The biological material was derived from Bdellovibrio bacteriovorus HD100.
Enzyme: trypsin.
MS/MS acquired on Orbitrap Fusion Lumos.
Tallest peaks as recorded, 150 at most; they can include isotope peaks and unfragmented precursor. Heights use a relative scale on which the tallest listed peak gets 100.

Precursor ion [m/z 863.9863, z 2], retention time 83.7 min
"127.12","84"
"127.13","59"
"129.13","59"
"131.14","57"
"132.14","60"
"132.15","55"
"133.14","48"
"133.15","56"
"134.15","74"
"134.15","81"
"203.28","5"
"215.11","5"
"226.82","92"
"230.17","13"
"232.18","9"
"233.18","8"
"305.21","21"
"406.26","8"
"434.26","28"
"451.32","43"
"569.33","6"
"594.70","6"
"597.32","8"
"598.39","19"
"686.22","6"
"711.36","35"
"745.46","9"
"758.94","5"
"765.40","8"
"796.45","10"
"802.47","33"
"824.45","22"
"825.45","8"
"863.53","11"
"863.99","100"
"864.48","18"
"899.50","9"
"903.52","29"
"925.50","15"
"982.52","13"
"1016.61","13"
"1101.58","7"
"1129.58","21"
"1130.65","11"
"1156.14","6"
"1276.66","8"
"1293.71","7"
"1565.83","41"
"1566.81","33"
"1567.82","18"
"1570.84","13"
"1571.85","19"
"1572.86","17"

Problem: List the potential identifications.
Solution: [TMTpro]-EYNLTGFFK[TMTpro]
ID confidence: very strong
Next best: none in contention

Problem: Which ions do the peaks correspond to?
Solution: 451.32 -> y1 +K[TMTpro], 598.39 -> y2 +F, 745.46 -> y3 +F, 802.47 -> y4 +G, 903.52 -> y5 +T, 1016.61 -> y6 +L, 1130.65 -> y7 +N, 1293.71 -> y8 +Y, 434.26 -> b1 +[TMTpro]-E, 597.32 -> b2 +Y, 711.36 -> b3 +N, 824.45 -> b4 +L, 925.50 -> b5 +T, 982.52 -> b6 +G, 1129.58 -> b7 +F, 1276.66 -> b8 +F, 406.26 -> a1, 569.33 -> a2, 796.45 -> a4, 863.99 -> prec++, 305.21 -> tag ion, 127.12 -> reporter ion, 127.13 -> reporter ion, 129.13 -> reporter ion, 131.14 -> reporter ion, 132.14 -> reporter ion, 132.15 -> reporter ion, 133.14 -> reporter ion, 133.15 -> reporter ion, 134.15 -> reporter ion, 134.15 -> reporter ion, 825.45 -> b4 isotope, 864.48 -> prec++ isotope

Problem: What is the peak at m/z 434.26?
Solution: The ion observed at m/z 434.26 is b1. It represents the first residue (E), charge 1+.

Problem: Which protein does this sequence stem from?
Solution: Hydroxymethylbilane synthase (hemC, Q6MHU0), residues 131 to 139.

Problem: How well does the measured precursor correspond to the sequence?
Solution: Taking 863.9866 as the calculated m/z, the error equals -0.4 ppm.

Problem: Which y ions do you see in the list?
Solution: y1, y2, y3, y4, y5, y6, y7 and y8.